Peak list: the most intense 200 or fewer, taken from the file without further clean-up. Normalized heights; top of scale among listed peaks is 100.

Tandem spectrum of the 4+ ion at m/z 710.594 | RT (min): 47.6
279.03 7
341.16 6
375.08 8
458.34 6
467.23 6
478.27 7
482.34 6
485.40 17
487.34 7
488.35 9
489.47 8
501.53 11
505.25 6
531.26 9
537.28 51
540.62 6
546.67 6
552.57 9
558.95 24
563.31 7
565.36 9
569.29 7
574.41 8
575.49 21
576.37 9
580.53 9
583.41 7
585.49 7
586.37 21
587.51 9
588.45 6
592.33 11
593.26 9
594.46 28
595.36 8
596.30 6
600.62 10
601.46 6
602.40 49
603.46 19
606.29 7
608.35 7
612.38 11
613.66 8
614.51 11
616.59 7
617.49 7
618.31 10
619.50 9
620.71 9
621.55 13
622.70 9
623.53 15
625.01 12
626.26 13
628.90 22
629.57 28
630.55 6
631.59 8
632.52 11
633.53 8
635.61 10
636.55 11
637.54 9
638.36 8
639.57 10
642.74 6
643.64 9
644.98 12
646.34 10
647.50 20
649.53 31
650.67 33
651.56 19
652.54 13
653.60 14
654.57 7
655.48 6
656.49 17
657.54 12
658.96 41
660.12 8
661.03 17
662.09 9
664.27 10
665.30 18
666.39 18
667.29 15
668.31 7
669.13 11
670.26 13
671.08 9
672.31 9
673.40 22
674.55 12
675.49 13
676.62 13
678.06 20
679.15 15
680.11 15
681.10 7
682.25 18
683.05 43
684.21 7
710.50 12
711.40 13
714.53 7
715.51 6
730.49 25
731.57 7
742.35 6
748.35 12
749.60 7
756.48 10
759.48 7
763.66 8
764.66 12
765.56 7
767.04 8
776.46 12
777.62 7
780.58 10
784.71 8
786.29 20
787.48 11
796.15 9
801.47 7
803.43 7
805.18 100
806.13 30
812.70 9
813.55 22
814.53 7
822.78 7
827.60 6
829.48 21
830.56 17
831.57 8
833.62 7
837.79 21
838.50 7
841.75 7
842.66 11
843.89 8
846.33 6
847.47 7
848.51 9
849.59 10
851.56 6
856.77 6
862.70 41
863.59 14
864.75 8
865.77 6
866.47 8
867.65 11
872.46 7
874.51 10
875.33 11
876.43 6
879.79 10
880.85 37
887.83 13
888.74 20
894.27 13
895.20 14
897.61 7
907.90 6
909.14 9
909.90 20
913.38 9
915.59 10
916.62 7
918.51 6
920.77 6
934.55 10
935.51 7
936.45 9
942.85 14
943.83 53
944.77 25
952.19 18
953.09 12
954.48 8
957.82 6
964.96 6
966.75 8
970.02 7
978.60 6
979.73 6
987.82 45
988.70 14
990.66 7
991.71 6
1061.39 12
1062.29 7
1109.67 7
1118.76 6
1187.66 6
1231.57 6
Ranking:
* LSNSSDNFSYDPLTGHIN[Deamidated]KPQFQTK, 0.35
* LSN[Deamidated]SSDNFSYDPLTGHINKPQFQTK, 0.25
* LSNSSDN[Deamidated]FSYDPLTGHINKPQFQTK, 0.20
* other, 0.20
Taxon: Saccharomyces cerevisiae
Neutral mass: 2838.347 Da
Ion assignments under the best match: y(14)++ at 805.18; y(14)+++ at 537.28; y(17)++ at 987.82; y(17)+++ at 658.96; y(15)++ at 862.70; y(23)+++ at 880.85; y(6) at 748.35; b(12)++ at 664.27

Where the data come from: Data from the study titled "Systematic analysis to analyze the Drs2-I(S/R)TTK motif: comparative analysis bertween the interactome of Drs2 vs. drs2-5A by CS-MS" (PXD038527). The sample derives from Saccharomyces cerevisiae. The sample: material: cells; treatment: DSSO crosslinking 2.5 mM; extract: GFP-Trap pull-down. Protease for the digest: trypsin. Spectra from LTQ Orbitrap Velos, fragmentation method CID. Fragments were measured at unit resolution, so match them within 0.5 m/z.